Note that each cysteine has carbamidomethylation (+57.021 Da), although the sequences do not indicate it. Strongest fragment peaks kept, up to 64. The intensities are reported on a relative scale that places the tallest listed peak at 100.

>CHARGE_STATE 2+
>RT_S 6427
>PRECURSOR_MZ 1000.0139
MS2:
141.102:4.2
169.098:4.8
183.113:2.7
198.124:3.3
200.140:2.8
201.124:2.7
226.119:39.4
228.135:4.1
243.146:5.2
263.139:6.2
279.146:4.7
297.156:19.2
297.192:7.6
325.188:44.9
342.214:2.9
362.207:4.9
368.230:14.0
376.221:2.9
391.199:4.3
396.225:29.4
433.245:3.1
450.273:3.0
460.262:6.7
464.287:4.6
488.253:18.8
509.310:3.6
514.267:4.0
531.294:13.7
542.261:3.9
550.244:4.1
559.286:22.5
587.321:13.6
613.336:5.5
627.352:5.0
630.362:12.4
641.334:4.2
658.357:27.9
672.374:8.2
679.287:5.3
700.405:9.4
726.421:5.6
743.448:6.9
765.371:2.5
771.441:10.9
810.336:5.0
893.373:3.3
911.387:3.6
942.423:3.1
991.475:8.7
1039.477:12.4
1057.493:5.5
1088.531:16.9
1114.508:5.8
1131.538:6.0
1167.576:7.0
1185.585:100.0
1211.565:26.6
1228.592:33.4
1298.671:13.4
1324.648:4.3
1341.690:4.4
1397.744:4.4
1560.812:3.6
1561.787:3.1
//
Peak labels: no ion series assigned
Peptide candidates: unidentified
Observed mass: 1998.013 Da

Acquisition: Proteolysis: trypsin. These are HCD spectra acquired on Q Exactive HF.